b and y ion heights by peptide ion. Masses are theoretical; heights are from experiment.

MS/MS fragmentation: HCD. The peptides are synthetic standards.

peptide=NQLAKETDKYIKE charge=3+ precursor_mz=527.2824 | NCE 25
148.060	29	y1
243.109	51	b2
276.155	12	y2
340.703	8	y5++
356.193	12	b3
389.239	3	y3
398.216	2	y6++
427.230	3	b4
448.740	9	y7++
513.261	5	y8++
514.772	3	b9++
552.303	8	y4
577.309	11	y9++
612.827	39	y10++
652.846	9	b11++
669.369	100	y11++
680.398	4	y5
684.367	3	b6
716.893	17	b12++
733.398	6	y12++
795.425	2	y6
896.472	1	y7
900.442	3	b8
1025.515	2	y8
1304.684	1	b11

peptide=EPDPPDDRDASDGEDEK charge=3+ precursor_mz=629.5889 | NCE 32
147.113	7	y1
276.155	21	y2
391.182	4	y3
561.239	5	y10++
577.246	14	y5
618.752	29	y11++
676.266	20	y12++
692.273	6	y6
724.792	100	y13++
773.319	87	y14++
779.305	9	y7
830.832	8	y15++
850.342	5	y8

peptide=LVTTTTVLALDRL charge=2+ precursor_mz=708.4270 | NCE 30
213.160	67	b2
288.203	20	y2
314.207	21	b3
403.230	17	y3
415.255	7	b4
516.314	31	y4
587.351	64	y5
617.350	4	b6
642.880	4	b12++
700.435	96	y6
716.419	2	b7
799.504	45	y7
900.540	69	b9
1001.599	51	y9
1102.647	42	y10
1203.694	100	y11
1302.763	5	y12

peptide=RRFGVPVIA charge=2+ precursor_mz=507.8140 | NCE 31
203.139	27	y2
259.153	1	b4++
308.688	9	b5++
313.210	4	b2
357.214	39	b6++
399.260	13	y4
406.748	100	b7++
463.290	75	b8++
517.299	2	b4
555.350	1	y6
616.368	14	b5
713.421	2	b6
812.489	29	b7
858.520	2	y8

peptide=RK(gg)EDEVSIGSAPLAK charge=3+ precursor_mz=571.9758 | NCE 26
147.113	1	y1
218.150	2	y2
378.734	5	y8++
386.683	3	b5++
428.287	11	y4
436.217	12	b6++
479.733	16	b7++
499.324	4	y5
528.289	1	b3
536.275	4	b8++
564.786	3	b9++
586.356	16	y6
643.377	100	y7
756.461	20	y8
772.358	18	b5
843.493	32	y9
871.427	19	b6
958.459	19	b7

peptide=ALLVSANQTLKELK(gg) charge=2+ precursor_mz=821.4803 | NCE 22
185.128	9	b2
261.156	100	y1
298.213	47	b3
374.240	18	y2
397.281	21	b4
484.313	11	b5
555.350	12	b6
623.344	11	y10++
631.377	24	y4
672.878	18	y11++
729.420	39	y12++
744.461	16	y5
845.509	23	y6
1011.583	12	b10
1087.611	26	y8
1158.648	22	y9
1245.680	74	y10
1268.721	22	b12
1381.805	76	b13

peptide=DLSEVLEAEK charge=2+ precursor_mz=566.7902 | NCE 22
147.113	3	y1
229.118	41	b2
276.155	2	y2
316.150	12	b3
347.193	6	y3
445.193	6	b4
452.735	13	y8++
476.235	11	y4
509.277	2	y9++
544.261	8	b5
589.319	23	y5
657.345	4	b6
688.388	23	y6
786.388	2	b7
817.430	21	y7
857.425	1	b8
904.462	100	y8
986.468	2	b9

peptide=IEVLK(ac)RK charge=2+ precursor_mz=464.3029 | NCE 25
147.113	6	y1
243.134	77	b2
293.705	3	y4++
303.214	4	y2
342.202	16	b3
343.240	77	y5++
391.250	3	b6++
407.761	54	y6++
473.319	20	y3
586.404	45	y4
685.472	100	y5
781.493	7	b6
814.515	31	y6

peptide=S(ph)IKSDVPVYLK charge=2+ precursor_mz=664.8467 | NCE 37
147.113	79	y1
260.197	49	y2
281.090	3	b2
423.260	60	y3
524.805	22	y9++
611.244	4	b5
619.381	84	y5
710.312	20	b6
718.450	34	y6
833.477	21	y7
906.433	9	b8
920.509	100	y8
1048.604	15	y9

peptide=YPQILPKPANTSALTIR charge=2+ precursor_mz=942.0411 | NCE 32
175.119	5	y1
261.123	5	b2
389.182	19	b3
389.251	2	y3
502.266	25	b4
522.296	3	y10++
586.343	1	y11++
615.350	13	b5
634.870	5	y12++
660.404	1	y6
691.412	6	y13++
747.954	2	y14++
761.452	2	y7
811.983	2	y15++
860.509	9	y16++
1043.584	37	y10
1171.679	4	y11
1268.732	100	y12
1381.816	20	y13
1494.900	5	y14
1622.959	3	y15

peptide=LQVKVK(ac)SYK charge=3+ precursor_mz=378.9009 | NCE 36
147.113	78	y1
199.108	4	y3++
242.150	21	b2
310.176	48	y2
341.218	2	b3
397.208	79	y3
397.742	31	y6++
447.276	4	y7++
567.314	97	y4
666.382	100	y5
794.477	49	y6
893.545	3	y7

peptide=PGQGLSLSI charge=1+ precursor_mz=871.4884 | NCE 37
132.102	2	y1
155.081	25	b2
219.134	14	y2
283.140	94	b3
340.162	100	b4
453.246	19	b5
540.278	12	b6
653.362	3	b7
740.394	2	b8

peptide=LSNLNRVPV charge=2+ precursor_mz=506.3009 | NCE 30
118.086	8	y1
201.123	13	b2
215.139	100	y2
315.166	10	b3
349.701	7	b6++
447.761	3	b8++
470.309	4	y4
584.352	34	y5
697.436	19	y6
698.394	20	b6
797.463	43	b7
811.478	35	y7
898.510	40	y8

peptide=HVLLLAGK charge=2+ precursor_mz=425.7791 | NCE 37
147.113	46	y1
204.134	86	y2
237.135	100	b2
275.171	76	y3
350.219	61	b3
388.255	40	y4
463.303	65	b4
501.340	15	y5
576.387	18	b5
614.424	20	y6
647.424	2	b6
713.492	7	y7